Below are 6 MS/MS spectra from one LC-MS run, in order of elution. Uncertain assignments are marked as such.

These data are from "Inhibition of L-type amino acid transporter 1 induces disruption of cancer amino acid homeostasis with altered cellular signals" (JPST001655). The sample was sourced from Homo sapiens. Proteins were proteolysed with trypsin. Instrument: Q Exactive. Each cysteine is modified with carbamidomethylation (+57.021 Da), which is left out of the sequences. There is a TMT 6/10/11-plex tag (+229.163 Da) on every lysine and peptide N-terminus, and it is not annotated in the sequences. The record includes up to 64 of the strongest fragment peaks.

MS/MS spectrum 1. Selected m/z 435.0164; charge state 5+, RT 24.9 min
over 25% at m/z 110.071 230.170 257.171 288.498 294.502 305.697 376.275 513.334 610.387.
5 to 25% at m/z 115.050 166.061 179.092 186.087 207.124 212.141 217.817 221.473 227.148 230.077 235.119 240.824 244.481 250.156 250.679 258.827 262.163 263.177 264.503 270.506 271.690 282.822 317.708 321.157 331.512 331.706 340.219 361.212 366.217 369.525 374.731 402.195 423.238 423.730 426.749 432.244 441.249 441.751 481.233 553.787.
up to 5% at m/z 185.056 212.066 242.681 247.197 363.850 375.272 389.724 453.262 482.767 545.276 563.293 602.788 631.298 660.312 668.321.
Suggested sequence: RRHS[Phospho]DENDGGQPHK, 99%
Theoretical neutral mass: 2170.0435 Da | Precursor error: +1.0 ppm | From protein: Nuclear cap-binding protein subunit 1 (NCBP1, Q09161) | Taxon: Homo sapiens
Assigned peaks: y1 (376.275), y2^2+ (257.171), y2 (513.334), H immonium (110.071), y3 (610.387), y3^2+ (305.697), cleaved tag (230.170), b5-98^2+ (432.244), internal PH (235.119), y4-17^2+ (361.212), internal PH-28 (207.124), y6^2+ (426.749), b3-17^2+ (331.706), b5^3+ (321.157), b4-98^2+ (374.731), b3^3+ (227.148), b2^2+ (271.690), b7-98^2+ (553.787), internal ND (230.077), b3^2+ (340.219), internal GG (115.050), internal GQ (186.087), b2-17^2+ (263.177), b5^2+ (481.233), y5-17^2+ (389.724), b10-98^2+ (668.321)

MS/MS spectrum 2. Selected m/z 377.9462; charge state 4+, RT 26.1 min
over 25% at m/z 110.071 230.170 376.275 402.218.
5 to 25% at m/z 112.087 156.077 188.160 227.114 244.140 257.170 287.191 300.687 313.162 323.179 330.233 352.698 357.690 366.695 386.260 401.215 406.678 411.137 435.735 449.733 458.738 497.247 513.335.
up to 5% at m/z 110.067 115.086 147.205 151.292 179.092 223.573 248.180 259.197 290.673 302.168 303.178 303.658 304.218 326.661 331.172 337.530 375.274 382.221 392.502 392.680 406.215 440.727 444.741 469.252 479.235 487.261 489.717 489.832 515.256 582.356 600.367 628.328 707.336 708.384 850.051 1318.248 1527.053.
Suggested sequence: GDSRS[Phospho]PSHK, 98%
Theoretical neutral mass: 1507.7550 Da | Precursor error: +0.5 ppm | From protein: Serine/arginine repetitive matrix protein 2 (SRRM2, Q9UQ35) | Taxon: Homo sapiens
Assigned peaks: H immonium (110.071), y1 (376.275), b2 (402.218), cleaved tag (230.170), y2^2+ (257.170), b4^2+ (323.179), y2 (513.335), b5-98^2+ (357.690), b1 (287.191), R-17 immonium (112.087), y3^2+ (300.687), b7-98^2+ (449.733), internal SR (244.140), b5^2+ (406.678), internal SRS[Phospho] (411.137), b7-18^2+ (489.717), y3 (600.367), a1 (259.197), y3-18 (582.356), b6-98^2+ (406.215), b4-17 (628.328)

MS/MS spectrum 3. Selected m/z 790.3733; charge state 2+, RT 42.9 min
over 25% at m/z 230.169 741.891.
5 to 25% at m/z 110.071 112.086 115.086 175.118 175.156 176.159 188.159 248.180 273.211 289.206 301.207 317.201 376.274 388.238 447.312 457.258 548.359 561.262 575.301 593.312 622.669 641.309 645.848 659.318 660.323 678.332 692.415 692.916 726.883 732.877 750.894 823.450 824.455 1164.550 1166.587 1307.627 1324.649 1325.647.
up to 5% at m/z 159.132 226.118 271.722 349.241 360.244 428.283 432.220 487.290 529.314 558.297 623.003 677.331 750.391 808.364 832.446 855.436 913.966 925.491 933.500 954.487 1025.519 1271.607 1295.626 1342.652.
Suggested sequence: ASS[Phospho]SDMGSTAK, 85%; or ASSS[Phospho]DMGSTAK, 10%
Theoretical neutral mass: 1578.7366 Da | Precursor error: -2.9 ppm | From protein: DNA topoisomerase 3-alpha (TOP3A, Q13472) | Taxon: Homo sapiens
Assigned peaks, taking the likeliest candidate: cleaved tag (230.169), y1 (376.274), b1 (301.207), a1 (273.211), b2 (388.238), y2 (447.312), b3-98 (457.258), y5 (692.415), y6 (823.450), y3 (548.359), b5-98 (659.318), a2 (360.244), y8 (1025.519)

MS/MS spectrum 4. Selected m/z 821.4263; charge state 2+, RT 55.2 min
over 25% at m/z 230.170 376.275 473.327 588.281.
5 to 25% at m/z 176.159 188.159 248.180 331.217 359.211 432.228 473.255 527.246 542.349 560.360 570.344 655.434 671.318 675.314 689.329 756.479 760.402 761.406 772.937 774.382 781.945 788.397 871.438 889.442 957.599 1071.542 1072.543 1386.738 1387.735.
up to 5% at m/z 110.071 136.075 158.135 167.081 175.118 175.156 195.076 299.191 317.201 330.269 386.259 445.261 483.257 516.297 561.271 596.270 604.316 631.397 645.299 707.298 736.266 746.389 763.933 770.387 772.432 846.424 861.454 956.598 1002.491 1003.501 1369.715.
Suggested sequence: ENDTVTIS[Phospho]PK, 98%
Theoretical neutral mass: 1640.8428 Da | Precursor error: -2.9 ppm | From protein: Transcription factor 20 (TCF20, Q9UGU0) | Taxon: Homo sapiens
Assigned peaks: cleaved tag (230.170), y2 (473.327), b3 (588.281), y1 (376.275), b4 (689.329), y3-98 (542.349), b1 (359.211), b5 (788.397), b6 (889.442), y5-98 (756.479), b6-18 (871.438), b8-98 isotope (1072.543), b2 (473.255), a1 (331.217), a5 (760.402), b8-98 (1071.542), y4-98 (655.434), b4-18 (671.318), y7-98 (956.598), parent-98^2+ (772.432), a2 (445.261), b5-18 (770.387), a6 (861.454)

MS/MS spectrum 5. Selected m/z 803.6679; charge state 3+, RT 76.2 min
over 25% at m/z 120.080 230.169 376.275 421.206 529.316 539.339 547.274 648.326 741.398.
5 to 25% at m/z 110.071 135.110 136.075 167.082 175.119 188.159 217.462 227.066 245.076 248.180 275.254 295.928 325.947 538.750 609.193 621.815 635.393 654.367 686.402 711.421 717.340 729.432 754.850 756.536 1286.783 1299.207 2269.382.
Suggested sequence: MADTS[Phospho]SMDEDFESDYK, 50%; or MADTSS[Phospho]MDEDFESDYK, 35%
From protein: Ubiquitin carboxyl-terminal hydrolase 32 (USP32, Q8NFA0) | Taxon: Homo sapiens
Assigned peaks, taking the likeliest candidate: cleaved tag (230.169), F immonium (120.080), y1 (376.275), y2 (539.339), b3 (547.274), y4 (741.398), b4 (648.326), y3 (654.367), b5-98 (717.340), Y immonium (136.075)

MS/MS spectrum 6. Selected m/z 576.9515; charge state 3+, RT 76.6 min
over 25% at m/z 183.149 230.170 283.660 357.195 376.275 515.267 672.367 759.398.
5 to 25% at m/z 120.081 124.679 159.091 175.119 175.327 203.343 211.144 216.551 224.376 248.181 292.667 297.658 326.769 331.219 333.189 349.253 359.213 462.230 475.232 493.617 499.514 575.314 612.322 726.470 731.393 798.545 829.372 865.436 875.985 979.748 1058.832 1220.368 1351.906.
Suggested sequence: ESS[Phospho]PFLSPLEASR, 70%; or ES[Phospho]SPFLSPLEASR, 25%
From protein: Solute carrier family 12 member 4 (SLC12A4, Q9UP95) | Taxon: Homo sapiens
Assigned peaks, taking the likeliest candidate: b3-98 (515.267), y6 (672.367), y7 (759.398), cleaved tag (230.170), y1 (175.119), y4 (462.230), y5 (575.314), y3 (333.189), b4-98 (612.322), b1 (359.213), a1 (331.219), F immonium (120.081)